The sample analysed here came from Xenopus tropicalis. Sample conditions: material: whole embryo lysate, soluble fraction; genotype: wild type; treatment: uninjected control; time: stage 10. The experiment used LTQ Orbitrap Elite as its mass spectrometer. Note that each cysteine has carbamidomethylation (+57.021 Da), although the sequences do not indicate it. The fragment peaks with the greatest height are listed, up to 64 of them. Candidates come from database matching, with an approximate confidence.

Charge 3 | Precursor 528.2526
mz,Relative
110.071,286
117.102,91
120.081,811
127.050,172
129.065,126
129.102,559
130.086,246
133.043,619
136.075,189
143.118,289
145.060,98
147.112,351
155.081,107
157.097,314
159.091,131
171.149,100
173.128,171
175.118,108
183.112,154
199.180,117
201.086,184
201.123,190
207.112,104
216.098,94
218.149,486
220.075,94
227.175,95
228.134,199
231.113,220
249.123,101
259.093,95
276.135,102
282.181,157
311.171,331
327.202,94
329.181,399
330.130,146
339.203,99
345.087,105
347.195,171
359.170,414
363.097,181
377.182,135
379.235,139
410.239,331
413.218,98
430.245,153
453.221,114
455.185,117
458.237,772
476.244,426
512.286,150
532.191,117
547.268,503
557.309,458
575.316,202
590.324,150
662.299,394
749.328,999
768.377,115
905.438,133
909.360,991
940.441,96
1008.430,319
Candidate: VGAFTVVCSDAEEAK
Posterior probability: 99%
Competing matches: none
Elemental formula: C67H107N17O25S | Calculated mass: 1581.7345 Da | Protein match: Aspartate aminotransferase, mitochondrial (got2, Q28F67) | Organism: Xenopus tropicalis | Precursor neutral mass: 1581.736 Da | Order not shown by the fragments: V1-G2, F4-T5, A11-E12
Fragment assignments: y1 at 147.112; y2 at 218.149; y3 at 347.195; y5 at 547.268; y6 at 662.299; y7 at 749.328; y8 at 909.360; y8²⁺ at 455.185; y9 at 1008.430; b2 at 157.097; b3 at 228.134; b5 at 476.244; b6 at 575.316; y1-NH3 at 130.086; y2-NH3 at 201.123; y3-H2O at 329.181; b5-H2O at 458.237; b6-H2O at 557.309; a2 at 129.102; internal-GA at 129.065; internal-AE at 201.086; internal-FT-H2O at 231.113; internal-FT at 249.123; internal-EE at 259.093; internal-GAF at 276.135; internal-AEE at 330.130; internal-CSD-H2O at 345.087; internal-VVC at 359.170; internal-CSD at 363.097; internal-GAFT at 377.182; F immonium at 120.081; C(cam) immonium at 133.043